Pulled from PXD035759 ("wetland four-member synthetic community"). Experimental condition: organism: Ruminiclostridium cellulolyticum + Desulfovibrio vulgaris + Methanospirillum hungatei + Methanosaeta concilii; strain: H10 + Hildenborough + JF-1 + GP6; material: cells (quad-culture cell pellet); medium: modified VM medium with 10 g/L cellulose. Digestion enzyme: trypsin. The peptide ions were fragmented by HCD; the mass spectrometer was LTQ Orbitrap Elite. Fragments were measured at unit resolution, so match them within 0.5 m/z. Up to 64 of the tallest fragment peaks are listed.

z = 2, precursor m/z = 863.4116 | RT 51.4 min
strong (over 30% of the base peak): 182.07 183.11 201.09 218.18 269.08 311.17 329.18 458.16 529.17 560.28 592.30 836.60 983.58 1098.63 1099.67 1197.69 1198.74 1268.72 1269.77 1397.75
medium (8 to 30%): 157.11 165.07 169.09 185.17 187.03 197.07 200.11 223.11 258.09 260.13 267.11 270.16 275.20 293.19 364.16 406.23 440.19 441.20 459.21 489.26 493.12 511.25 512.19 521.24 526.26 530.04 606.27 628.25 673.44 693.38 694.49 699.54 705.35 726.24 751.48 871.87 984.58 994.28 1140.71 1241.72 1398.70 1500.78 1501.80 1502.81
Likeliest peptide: (fo)-TAQEAVDFMIADMKK - 85%
PTMs: formylation on the N-terminus | Elemental formula: C74H120N18O25S2 | Mass error: -1.6 ppm | Intensity explained: 59% | Bonds covered: 12 of 14 | From protein: Extracellular solute-binding protein family 1 (Ccel_2112, B8I424) | Protein positions: 429-443 | Organism: Ruminiclostridium cellulolyticum
Ions assigned: b_2 = 201.09, y_2 = 275.20, b_3-H2O = 311.17, b_3 = 329.18, y_3 = 406.23, b_4-H2O = 440.19, b_4 = 458.16, b_4 isotope = 459.21, b_5-H2O = 511.25, y_4 = 521.24, b_5 = 529.17, b_5 isotope = 530.04, y_5 = 592.30, b_6 = 628.25, y_12 2+ = 699.54, y_6 = 705.35, b_7-NH3 = 726.24, y_7 = 836.60, y_8 = 983.58, y_8 isotope = 984.58, y_9 = 1098.63, y_9 isotope = 1099.67, y_10 = 1197.69, y_10 isotope = 1198.74, y_11 = 1268.72, y_11 isotope = 1269.77, y_12 = 1397.75, y_12 isotope = 1398.70